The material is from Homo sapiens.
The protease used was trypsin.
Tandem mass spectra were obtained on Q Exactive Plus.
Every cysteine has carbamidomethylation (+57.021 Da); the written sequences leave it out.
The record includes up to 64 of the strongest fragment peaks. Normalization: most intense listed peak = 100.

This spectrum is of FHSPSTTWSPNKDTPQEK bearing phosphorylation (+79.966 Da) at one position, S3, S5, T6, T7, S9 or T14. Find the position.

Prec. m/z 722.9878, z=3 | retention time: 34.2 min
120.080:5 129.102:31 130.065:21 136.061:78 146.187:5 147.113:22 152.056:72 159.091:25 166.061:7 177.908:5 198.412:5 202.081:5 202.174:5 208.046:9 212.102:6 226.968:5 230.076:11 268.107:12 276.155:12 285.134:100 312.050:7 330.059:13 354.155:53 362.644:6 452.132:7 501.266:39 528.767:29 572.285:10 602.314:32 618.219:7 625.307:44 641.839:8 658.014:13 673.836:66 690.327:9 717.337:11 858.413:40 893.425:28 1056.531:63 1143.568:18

The modification lies on S3, hence FHS(+79.97)PSTTWSPNKDTPQEK. What is seen for b_3 at 452.132 and y_15 2+ at 858.413 fits S3 and does not fit S5. When tested against b_3 at 452.132 and y_15 2+ at 858.413, the placement at S3 holds and the placement at T6 does not. Looking at b_3 at 452.132 and y_15 2+ at 858.413, the match is with S3, not with T7.

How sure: 99%
Annotated peaks:
285.134 → b_2
1056.531 → y_9
354.155 → b_3-H3PO4
858.413 → y_15 2+
501.266 → y_4
602.314 → y_5
129.102 → y_1-H2O
528.767 → y_9 2+
159.091 → Imm-W
147.113 → y_1
1143.568 → y_10
276.155 → y_2
717.337 → y_6
572.285 → y_10 2+
690.327 → p-H3PO4 3+
452.132 → b_3
212.102 → PN internal
120.080 → Imm-F